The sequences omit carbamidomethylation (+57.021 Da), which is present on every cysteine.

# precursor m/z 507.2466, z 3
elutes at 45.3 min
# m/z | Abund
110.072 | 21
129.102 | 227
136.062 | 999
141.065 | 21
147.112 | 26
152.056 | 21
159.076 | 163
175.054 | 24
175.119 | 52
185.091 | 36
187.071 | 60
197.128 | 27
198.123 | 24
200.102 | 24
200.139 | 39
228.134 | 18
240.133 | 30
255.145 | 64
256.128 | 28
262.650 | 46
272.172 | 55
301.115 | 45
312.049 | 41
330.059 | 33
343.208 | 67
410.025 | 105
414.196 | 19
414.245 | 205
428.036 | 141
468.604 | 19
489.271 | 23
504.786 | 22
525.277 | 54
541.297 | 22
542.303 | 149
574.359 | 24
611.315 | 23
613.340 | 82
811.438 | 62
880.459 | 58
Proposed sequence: DANIKS[+79.9663]PTAQAAPR
Certainty: 99%
Formula: C60H103N20O24P | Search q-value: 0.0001 | Protein's organism: Macaca mulatta | Stretches of unproven order: D1-A2, K5-S6, P7-T8, A9-Q10
Annotated peaks:
- 414.245: y4
- 159.076: a2
- 613.340: y6
- 343.208: y3
- 255.145: y2-NH3
- 811.438: y8
- 187.071: b2
- 880.459: b9-H3PO4
- 272.172: y2
- 525.277: y5-NH3
- 175.119: y1
- 301.115: b3
- 240.133: internal-AAP
- 611.315: b6-H3PO4
- 504.786: y10-H3PO4++
- 414.196: b4

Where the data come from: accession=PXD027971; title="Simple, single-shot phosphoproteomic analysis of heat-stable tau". The study covers Macaca mulatta and Rattus norvegicus. The digest was prepared with trypsin. Analysis was carried out on Q Exactive.